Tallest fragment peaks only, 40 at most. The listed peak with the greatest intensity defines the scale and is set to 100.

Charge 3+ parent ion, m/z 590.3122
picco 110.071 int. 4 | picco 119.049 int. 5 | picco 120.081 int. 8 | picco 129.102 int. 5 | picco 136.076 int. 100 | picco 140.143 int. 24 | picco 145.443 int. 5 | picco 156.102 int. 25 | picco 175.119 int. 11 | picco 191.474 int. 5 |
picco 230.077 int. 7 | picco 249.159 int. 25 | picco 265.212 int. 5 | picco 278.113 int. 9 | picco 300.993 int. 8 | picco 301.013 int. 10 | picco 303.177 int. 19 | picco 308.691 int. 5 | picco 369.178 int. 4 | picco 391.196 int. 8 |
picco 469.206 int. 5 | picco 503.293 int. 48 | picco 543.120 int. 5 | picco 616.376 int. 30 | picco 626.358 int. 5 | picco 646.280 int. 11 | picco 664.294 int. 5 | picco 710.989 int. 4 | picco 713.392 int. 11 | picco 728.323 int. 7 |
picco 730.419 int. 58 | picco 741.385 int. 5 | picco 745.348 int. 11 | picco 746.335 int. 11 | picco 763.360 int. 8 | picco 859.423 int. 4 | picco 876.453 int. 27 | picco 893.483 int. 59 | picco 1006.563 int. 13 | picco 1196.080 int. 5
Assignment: YLNDASVLYNLK[Lactyl]QR, 90%
Formula: C79H125N21O25 | Mass error: -0.4 ppm | Explained intensity: 72% | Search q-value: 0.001 | Specificity: one end was not made by the enzyme | Residues the ladder does not order: Y1-N3, D4-S6
Ion assignments:
| m/z | ion |
|---|---|
| 175.12 | y1 |
| 303.18 | y2 |
| 503.29 | y3 |
| 616.38 | y4 |
| 308.69 | y4 2+ |
| 730.42 | y5 |
| 893.48 | y6 |
| 1006.56 | y7 |
| 391.20 | b3 |
| 664.29 | b6 |
| 763.36 | b7 |
| 713.39 | y5-NH3 |
| 646.28 | b6-H2O |
| 745.35 | b7-H2O |
| 746.34 | b7-NH3 |
| 859.42 | b8-NH3 |
| 249.16 | a2 |
| 230.08 | internal ND |
| 278.11 | internal YN |
| 136.08 | imm. Y |

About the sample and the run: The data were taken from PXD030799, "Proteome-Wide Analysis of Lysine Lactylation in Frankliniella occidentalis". Derived from Frankliniella sp. BIOUG14947-G11. The sample: material: whole insect; extract: anti-lactyllysine immunoaffinity enrichment. Enzyme used for proteolysis: trypsin. Peptides were fragmented with HCD and the spectra were recorded on Q Exactive HF.